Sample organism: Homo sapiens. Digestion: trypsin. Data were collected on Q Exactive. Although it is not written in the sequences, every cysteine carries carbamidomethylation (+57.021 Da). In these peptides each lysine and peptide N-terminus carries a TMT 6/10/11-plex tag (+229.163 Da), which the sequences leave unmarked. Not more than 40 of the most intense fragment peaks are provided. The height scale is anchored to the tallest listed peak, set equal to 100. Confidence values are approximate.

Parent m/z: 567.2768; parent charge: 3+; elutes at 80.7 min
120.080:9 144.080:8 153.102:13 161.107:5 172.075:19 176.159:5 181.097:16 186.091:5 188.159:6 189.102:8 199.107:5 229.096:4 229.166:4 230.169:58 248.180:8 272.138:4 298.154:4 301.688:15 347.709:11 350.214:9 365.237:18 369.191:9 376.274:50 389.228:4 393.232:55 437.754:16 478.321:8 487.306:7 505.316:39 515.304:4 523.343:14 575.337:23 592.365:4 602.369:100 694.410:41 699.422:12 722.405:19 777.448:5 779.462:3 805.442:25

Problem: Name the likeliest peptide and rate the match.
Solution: YLS[+79.9663]FT[+79.9663]PPEK
Certainty: 99%

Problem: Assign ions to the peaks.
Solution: F immonium 120.080, intact tag 230.169, y3++ 301.688, y4++ 350.214, a1 365.237, y1 376.274, b1 393.232, a2 478.321, y2-H2O 487.306, y2 505.316, b3-H3PO4 575.337, y3 602.369, y4 699.422, b4-H3PO4 722.405

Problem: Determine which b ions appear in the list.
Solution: b1.

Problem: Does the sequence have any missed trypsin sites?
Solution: Zero.

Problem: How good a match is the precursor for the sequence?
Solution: By calculation the m/z is 567.2765, which means an error of +0.5 ppm.

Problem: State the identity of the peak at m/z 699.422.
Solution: For m/z 699.422, the assignment is y4: the last 4 residues (PPEK), charge 1+.